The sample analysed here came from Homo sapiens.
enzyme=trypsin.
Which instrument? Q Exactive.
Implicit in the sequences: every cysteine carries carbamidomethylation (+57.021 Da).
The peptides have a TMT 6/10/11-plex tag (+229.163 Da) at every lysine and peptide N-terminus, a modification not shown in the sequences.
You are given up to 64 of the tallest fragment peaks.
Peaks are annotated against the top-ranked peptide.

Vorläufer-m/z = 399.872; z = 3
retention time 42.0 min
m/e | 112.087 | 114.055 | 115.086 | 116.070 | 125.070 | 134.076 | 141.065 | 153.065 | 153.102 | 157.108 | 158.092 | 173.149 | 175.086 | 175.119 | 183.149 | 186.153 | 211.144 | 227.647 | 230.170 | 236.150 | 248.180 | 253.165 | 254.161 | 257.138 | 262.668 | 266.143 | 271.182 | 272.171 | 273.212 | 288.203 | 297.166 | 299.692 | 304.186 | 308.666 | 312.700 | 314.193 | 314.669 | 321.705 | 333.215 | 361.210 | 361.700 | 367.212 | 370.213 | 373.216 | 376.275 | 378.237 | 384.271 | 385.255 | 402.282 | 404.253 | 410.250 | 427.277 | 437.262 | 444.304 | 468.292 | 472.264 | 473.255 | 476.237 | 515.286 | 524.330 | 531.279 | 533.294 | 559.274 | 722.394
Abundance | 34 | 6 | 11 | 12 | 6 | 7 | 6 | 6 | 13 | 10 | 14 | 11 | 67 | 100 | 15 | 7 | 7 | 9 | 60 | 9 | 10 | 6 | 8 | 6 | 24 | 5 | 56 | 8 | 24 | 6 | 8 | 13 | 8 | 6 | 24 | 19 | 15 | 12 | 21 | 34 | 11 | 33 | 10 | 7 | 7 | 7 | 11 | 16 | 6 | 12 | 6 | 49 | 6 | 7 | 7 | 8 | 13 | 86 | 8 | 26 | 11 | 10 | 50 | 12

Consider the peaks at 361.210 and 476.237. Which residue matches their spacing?
A residue mass of 115.027, that of aspartate (D), matches the observed gap of 115.027.

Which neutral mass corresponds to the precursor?
Mass (neutral) 1196.594 Da, computed as (m/z − 1.00728) × 3.

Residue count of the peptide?
It contains 7 residues.

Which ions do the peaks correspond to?
175.119 (y1), 444.304 (y3), 271.182 (y4++), 361.210 (b1), 476.237 (b2), 157.108 (y1-H2O), 158.092 (y1-NH3), 314.193 (y2-NH3), 427.277 (y3-NH3), 524.330 (y4-NH3), 262.668 (y4-NH3++), 312.700 (y5-H3PO4++), 370.213 (y6-H3PO4++), 559.274 (b3-H3PO4), 333.215 (a1), 367.212 (prec-H3PO4+++), 183.149 (internal-PL-CO), 211.144 (internal-PL), 112.087 (R-NH3 immonium), 230.170 (intact tag)

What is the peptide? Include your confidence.
MDT(ph)PLRR [0.99]

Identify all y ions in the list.
y1, y3 and y4.

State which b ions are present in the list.
b1 and b2.